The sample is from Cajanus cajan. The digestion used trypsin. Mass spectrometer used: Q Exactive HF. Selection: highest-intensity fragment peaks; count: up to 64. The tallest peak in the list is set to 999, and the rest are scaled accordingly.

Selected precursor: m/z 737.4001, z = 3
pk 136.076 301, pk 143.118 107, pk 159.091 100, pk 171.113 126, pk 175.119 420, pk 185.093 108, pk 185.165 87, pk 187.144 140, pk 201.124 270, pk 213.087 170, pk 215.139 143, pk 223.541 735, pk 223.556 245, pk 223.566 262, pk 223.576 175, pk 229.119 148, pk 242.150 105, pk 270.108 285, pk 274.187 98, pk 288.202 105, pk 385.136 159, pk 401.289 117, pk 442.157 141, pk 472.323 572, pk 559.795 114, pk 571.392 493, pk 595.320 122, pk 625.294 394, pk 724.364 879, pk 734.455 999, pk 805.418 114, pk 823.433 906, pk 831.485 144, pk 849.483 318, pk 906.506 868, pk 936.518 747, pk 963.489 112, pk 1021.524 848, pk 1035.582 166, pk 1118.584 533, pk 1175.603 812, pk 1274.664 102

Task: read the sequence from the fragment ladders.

The precursor at m/z 737.4001, charge 3+, has a neutral mass of 2209.178 Da.

Start at 19.018 (water plus a proton) and follow the y series from the C-terminus:
y1 175.119: +156.101 = R
y2 288.202: +113.083 = L/I
y3 401.289: +113.087 = L/I
y4 472.323: +71.034 = A
y5 571.392: +99.069 = V
y6 734.455: +163.063 = Y
y7 849.483: +115.028 = D
y8 906.506: +57.023 = G
y9 1021.524: +115.018 = D
y10 1118.584: +97.060 = P
y11 1175.603: +57.019 = G
y12 1274.664: +99.061 = V
Between the last y ion and the whole peptide (MH+): 935.52 = a stretch of undetermined residues

b series read N-terminus first; origin at a proton (1.007):
b2 229.119: +228.112 = a mass that would fit D + L/I, or E + V, or M + P
b? 625.294: +396.175 = a stretch of undetermined residues
b? 724.364: +99.070 = V
b? 823.433: +99.069 = V
b? 936.518: +113.085 = L/I
b? 1035.582: +99.064 = V

What the steps support is [gap 228.112][gap 396.175]VVLVGPDGDYVALLR; they leave the rest open. Each L may be isoleucine.

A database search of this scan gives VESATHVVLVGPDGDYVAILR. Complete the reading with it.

228.112 = VE (calculated 228.111)
396.175 = SATH (calculated 396.176)
The peptide's calculated mass is 2209.174 Da.

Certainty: very high, 99%
Assigned peaks: 136.076 Imm-Y, 143.118 internal-VA-CO, 171.113 internal-VA, 175.119 y1, 185.093 internal-PD-CO, 201.124 a2, 213.087 internal-PD, 229.119 b2, 270.108 internal-GPD, 288.202 y2, 385.136 internal-PDGD, 401.289 y3, 472.323 y4, 559.795 y10++, 571.392 y5, 625.294 b6, 724.364 b7, 734.455 y6, 805.418 b8-H2O, 823.433 b8, 849.483 y7, 906.506 y8, 936.518 b9, 1021.524 y9, 1035.582 b10, 1118.584 y10, 1175.603 y11, 1274.664 y12